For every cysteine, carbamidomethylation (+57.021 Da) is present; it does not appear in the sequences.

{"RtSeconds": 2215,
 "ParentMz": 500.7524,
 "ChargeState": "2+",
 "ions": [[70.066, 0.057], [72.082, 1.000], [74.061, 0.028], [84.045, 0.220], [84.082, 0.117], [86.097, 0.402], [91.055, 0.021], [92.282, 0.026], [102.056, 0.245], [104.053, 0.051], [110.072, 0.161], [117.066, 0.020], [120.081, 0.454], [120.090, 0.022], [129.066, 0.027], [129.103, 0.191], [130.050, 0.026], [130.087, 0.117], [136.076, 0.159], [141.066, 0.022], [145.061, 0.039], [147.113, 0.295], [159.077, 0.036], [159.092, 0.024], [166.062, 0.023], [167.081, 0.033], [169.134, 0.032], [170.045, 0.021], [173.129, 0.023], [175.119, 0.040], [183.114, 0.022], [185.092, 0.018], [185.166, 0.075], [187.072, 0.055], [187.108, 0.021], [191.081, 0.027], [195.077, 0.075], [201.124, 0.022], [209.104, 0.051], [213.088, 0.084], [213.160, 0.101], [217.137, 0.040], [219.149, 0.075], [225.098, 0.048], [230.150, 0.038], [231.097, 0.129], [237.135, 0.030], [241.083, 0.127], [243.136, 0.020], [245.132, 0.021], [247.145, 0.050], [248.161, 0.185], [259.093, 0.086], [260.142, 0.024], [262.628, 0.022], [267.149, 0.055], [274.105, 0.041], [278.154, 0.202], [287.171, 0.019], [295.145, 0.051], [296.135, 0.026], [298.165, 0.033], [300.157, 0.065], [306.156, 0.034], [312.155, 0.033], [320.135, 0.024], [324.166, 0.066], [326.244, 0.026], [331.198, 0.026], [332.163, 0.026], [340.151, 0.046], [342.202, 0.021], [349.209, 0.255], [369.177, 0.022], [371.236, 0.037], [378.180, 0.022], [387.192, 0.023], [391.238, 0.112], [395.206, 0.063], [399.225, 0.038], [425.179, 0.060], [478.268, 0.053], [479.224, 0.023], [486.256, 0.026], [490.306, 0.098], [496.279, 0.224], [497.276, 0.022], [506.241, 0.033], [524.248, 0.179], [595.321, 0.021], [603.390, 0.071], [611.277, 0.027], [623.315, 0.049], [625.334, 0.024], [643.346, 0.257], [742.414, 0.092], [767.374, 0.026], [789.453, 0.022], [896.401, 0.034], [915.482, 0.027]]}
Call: EEVFFTTK
Assignment confidence: 99%
Mods: none
Molecular formula: C47H69N9O15
Theoretical neutral mass: 999.4913 Da
Precursor error: -1.1 ppm
Explained intensity: 55%
Bond coverage: 6 of 7
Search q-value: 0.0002
Protein match: NADP-dependent oxidoreductase domain-containing protein (FUG_LOCUS477426, A0A2H3HH22)
Taxon: Gibberella zeae
Precursor neutral mass: 999.490 Da
Labelled peaks: 72.082 -> Imm-V; 74.061 -> Imm-T; 84.045 -> Imm-E-18; 84.082 -> Imm-K-17; 102.056 -> a1; 120.081 -> Imm-F; 129.103 -> y1-18; 130.087 -> y1-17; 147.113 -> y1; 219.149 -> internal VF-28; 230.150 -> y2-18; 231.097 -> a2; 241.083 -> b2-18; 247.145 -> internal VF; 248.161 -> y2; 259.093 -> b2; 267.149 -> internal FF-28; 295.145 -> internal FF; 331.198 -> y3-18; 340.151 -> b3-18; 349.209 -> y3; 478.268 -> y4-18; 496.279 -> y4; 625.334 -> y5-18; 643.346 -> y5; 742.414 -> y6

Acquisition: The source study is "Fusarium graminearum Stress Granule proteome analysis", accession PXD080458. Sample organism: Fusarium graminearum. Conditions of this sample: extract: stress granule-enriched fraction. Proteins were digested with trypsin. Measured on Q Exactive.